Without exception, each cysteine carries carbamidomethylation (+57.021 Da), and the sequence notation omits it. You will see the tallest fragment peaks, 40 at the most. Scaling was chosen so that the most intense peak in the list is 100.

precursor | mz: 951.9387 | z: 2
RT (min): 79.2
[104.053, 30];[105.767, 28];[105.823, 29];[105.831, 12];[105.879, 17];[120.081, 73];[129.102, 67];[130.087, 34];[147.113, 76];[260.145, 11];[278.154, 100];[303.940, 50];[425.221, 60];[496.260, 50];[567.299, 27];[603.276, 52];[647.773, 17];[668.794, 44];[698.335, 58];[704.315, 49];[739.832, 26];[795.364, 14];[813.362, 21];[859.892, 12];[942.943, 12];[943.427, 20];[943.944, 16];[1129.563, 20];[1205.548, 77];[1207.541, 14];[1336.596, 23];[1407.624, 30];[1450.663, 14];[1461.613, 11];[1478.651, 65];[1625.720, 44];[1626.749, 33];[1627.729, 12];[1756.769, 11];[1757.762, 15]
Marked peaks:
- y1 +K, 147.113
- y2 +M, 278.154
- y3 +F, 425.221
- y4 +A, 496.260
- y5 +A, 567.299
- y6 +M, 698.335
- y7 +D, 813.362
- y13^2, 795.364
- y14^2 +E, 859.892
- b10, 1205.548
- b10^2, 603.276
- b11 +M, 1336.596
- b11^2, 668.794
- b12 +A, 1407.624
- b12^2, 704.315
- b13 +A, 1478.651
- b13^2, 739.832
- b14 +F, 1625.720
- b15 +M, 1756.769
- y1-18, 129.102
- y1-17, 130.087
- y2-18, 260.145
- b13-17, 1461.613
- a13, 1450.663
- p-18^2, 942.943
- p-17^2, 943.427
- imm M, 104.053
- imm F, 120.081
- b15 isotope, 1757.762
Candidate peptides:
- LAEQAERYEDMAAFMK	99%
Molecular formula: C82H127N21O27S2 | Explained intensity: 82% | From protein: 14-3-3 protein sigma (Sfn, O70456) | Location: 12-27 | Species: Mus musculus | Order taken from the database: L1-A2, Q4-E9

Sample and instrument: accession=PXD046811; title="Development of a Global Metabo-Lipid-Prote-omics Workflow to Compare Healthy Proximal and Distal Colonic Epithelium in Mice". The sample was sourced from Mus musculus. Experimental condition: genotype: wild type; health: healthy. Enzyme used for proteolysis: trypsin. The fragmentation method was HCD, and the measurements were made on Q Exactive HF-X.